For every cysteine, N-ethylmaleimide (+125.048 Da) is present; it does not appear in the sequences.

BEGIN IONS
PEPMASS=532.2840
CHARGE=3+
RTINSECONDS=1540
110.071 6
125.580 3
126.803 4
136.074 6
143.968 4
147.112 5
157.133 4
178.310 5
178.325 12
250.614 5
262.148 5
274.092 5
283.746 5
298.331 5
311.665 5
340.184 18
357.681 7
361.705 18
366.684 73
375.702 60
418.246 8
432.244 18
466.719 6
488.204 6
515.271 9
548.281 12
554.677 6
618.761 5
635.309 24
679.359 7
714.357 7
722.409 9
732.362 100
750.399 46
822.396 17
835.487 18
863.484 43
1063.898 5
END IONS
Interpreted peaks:
mz,ion
548.281,y6
635.309,y7 +S
732.362,y8 +P
366.684,y8^2
679.359,b7
340.184,b7^2
750.399,b8 +A
375.702,b8^2
863.484,b9 +L
432.244,b9^2
714.357,y8-18
357.681,y8-18^2
722.409,a8
835.487,a9
110.071,immonium H
Top candidate: ARHSLGGALPSASGSAR (prob. 90%)
Modified residues: none | Precursor error: -2.1 ppm | Matched intensity: 74% | Bond coverage: 5 of 16 | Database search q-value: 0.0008 | From protein: Man1-Src1p-C-terminal domain-domain containing protein (FGENESH: predicted gene_7.45, A0A0K3CDL7) | Protein positions: 364-380 | Protein's organism: Rhodotorula toruloides | Observed mass: 1593.830 Da | Residues whose order the peaks leave open: A1-G7, A12-R17

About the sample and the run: Species listed for the study: Yarrowia lipolytica and Rhodotorula toruloides. Sample conditions: strain: IFO0880; material: cells; method: label-free data-dependent acquisition, Orbitrap Fusion Lumos. For digestion, trypsin was used. The method of fragmentation was HCD.